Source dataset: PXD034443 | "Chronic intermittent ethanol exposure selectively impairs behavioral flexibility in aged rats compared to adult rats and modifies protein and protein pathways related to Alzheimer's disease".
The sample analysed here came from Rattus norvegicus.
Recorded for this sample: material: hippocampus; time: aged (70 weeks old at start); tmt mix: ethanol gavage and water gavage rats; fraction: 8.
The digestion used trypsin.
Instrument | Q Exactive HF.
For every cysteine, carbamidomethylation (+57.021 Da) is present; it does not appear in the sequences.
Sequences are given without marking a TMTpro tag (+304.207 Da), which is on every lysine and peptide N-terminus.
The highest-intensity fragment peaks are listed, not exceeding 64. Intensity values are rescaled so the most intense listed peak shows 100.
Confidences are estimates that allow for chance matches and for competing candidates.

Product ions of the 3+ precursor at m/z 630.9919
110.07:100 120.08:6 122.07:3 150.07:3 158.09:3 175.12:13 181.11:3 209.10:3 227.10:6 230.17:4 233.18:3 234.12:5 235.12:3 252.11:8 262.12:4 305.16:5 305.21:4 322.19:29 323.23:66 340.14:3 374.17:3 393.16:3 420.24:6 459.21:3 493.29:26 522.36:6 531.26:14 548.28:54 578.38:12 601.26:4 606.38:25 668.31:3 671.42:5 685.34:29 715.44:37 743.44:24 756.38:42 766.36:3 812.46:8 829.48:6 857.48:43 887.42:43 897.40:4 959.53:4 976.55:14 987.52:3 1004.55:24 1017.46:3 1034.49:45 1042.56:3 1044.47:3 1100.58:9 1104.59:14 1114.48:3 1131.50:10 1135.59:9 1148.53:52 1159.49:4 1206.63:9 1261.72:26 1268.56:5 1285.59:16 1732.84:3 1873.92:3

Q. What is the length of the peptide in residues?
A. Residue count: 13.

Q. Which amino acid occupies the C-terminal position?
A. Arginine (R).

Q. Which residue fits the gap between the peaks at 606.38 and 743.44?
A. A gap of 137.06 fits histidine (H), residue mass 137.06.

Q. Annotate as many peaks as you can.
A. 175.12 = y1, 322.19 = y2, 548.28 = y4, 685.34 = y5, 756.38 = y6, 887.42 = y7, 1034.49 = y8, 1148.53 = y9, 1285.59 = y10, 493.29 = b2, 606.38 = b3, 743.44 = b4, 857.48 = b5, 1004.55 = b6, 1135.59 = b7, 1206.63 = b8, 158.09 = y1-NH3, 305.16 = y2-NH3, 531.26 = y4-NH3, 668.31 = y5-NH3, 1017.46 = y8-NH3, 1131.50 = y9-NH3, 1268.56 = y10-NH3, 420.24 = b5-H2O²⁺, 987.52 = b6-NH3, 578.38 = a3, 715.44 = a4, 829.48 = a5, 976.55 = a6, 181.11 = internal-AH-CO, 209.10 = internal-AH, 227.10 = internal-PE, 234.12 = internal-NF-CO, 235.12 = internal-HP, 252.11 = internal-HN, 262.12 = internal-NF, 340.14 = internal-MAH, 374.17 = internal-PEF, 393.16 = internal-NFM, 110.07 = imm. H, 120.08 = imm. F, 305.21 = cleaved tag

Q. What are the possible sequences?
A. TSIHNFMAHPEFR
Reliability: 99%